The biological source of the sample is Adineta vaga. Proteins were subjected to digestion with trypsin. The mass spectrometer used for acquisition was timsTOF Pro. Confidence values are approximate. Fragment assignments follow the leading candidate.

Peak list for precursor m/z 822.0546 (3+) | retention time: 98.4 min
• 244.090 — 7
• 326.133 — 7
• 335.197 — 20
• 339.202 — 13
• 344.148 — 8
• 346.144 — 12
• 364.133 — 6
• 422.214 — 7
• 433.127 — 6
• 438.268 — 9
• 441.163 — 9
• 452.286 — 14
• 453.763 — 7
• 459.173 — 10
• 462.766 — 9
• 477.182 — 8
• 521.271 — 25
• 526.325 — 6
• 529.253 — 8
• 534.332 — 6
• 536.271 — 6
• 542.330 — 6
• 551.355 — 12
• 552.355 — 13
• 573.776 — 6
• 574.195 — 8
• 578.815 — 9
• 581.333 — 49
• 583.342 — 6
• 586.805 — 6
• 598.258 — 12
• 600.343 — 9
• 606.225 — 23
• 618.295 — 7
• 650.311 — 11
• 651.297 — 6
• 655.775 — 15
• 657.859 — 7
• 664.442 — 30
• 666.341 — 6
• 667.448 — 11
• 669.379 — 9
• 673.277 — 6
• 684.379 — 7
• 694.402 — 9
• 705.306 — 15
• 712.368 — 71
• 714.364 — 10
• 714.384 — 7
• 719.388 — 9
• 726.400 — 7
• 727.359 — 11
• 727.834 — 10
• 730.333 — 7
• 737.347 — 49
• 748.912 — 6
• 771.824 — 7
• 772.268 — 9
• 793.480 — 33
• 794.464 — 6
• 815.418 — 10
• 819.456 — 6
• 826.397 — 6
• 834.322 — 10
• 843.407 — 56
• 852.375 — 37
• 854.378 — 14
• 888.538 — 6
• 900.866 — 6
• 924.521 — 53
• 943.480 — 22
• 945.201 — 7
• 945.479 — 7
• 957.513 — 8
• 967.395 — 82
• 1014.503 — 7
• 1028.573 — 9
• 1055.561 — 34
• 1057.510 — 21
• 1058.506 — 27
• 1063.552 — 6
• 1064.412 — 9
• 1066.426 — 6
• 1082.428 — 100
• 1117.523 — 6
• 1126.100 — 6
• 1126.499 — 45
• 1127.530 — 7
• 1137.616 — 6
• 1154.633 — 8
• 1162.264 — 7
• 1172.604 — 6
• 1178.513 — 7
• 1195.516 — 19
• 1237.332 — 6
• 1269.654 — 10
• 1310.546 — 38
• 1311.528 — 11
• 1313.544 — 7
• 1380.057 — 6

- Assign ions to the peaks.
  y(3): 335.197
PQL internal: 339.202
MVD internal: 346.144
b(4): 438.268
PQLL internal: 452.286
DLDD internal: 459.173
MMVD internal: 477.182
y(4): 521.271
b(5)-NH3: 534.332
b(5): 551.355
y(10)²⁺: 598.258
y(5)-H2O: 618.295
y(11)²⁺: 655.775
b(6): 664.442
y(12)²⁺: 705.306
PQLLEM internal: 712.368
b(7): 793.480
y(7): 852.375
y(15)²⁺: 900.866
b(8): 924.521
y(8): 967.395
b(9): 1055.561
y(9)-H2O: 1064.412
y(9): 1082.428
y(19)²⁺: 1126.499
b(10)-NH3: 1137.616
b(10): 1154.633
y(10): 1195.516
b(11): 1269.654
y(11): 1310.546

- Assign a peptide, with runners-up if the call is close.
  LVPQLLEMMVDLDDESDWSTK
ID confidence: 0.99

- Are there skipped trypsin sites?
  None.

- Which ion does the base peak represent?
  It is y(9) at m/z 1082.428: the last 9 residues (DDESDWSTK), charge 1+.